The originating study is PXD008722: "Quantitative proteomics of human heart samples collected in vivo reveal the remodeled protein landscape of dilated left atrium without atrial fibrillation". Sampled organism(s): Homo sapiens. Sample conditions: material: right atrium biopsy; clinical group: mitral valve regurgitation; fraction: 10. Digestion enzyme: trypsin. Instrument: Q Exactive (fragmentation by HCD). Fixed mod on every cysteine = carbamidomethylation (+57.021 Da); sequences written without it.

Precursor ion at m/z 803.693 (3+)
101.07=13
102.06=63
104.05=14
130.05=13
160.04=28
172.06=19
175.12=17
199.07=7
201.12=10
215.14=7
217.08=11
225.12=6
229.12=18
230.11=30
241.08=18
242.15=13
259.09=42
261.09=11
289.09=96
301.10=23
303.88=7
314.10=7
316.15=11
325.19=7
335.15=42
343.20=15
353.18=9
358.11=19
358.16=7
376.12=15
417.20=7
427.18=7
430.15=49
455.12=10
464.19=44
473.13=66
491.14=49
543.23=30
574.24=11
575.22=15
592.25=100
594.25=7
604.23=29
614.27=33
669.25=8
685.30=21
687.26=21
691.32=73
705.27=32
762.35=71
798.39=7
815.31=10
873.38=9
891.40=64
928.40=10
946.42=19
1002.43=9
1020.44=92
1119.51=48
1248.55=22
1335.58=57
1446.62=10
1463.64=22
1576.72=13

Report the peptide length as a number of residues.
Length: 20 residues.

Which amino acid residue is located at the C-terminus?
Arginine, i.e. R.

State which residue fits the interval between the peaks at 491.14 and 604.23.
That is a gap of 113.09, so it matches leucine or isoleucine (L/I) (residue mass 113.08).

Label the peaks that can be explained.
101.07 imm Q, 102.06 imm E, 104.05 imm M, 160.04 b1, 175.12 y1, 199.07 ES-H2O internal, 201.12 DL-CO internal, 215.14 LT internal, 217.08 ES internal, 229.12 DL internal, 230.11 TQ internal, 241.08 EE-H2O internal, 242.15 QL internal, 259.09 EE internal, 261.09 a2, 289.09 b2, 316.15 SDL internal, 325.19 LTQ-H2O internal, 335.15 y2, 343.20 LTQ internal, 358.11 b3-H2O, 358.16 EVE internal, 376.12 b3, 417.20 SDLT internal, 464.19 y3, 473.13 b4-H2O, 491.14 b4, 574.24 y4-H2O, 575.22 y4-NH3, 592.25 y4, 604.23 b5, 691.32 y5, 705.27 b6, 762.35 y6, 873.38 y7-H2O, 891.40 y7, 928.40 b8-H2O, 946.42 b8, 1002.43 y8-H2O, 1020.44 y8, 1119.51 y9, 1248.55 y10, 1335.58 y11, 1446.62 y12-NH3, 1463.64 y12, 1576.72 y13

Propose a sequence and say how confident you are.
(+27.99)-MESDLTQLQSEVEEAVQECR, probability 0.85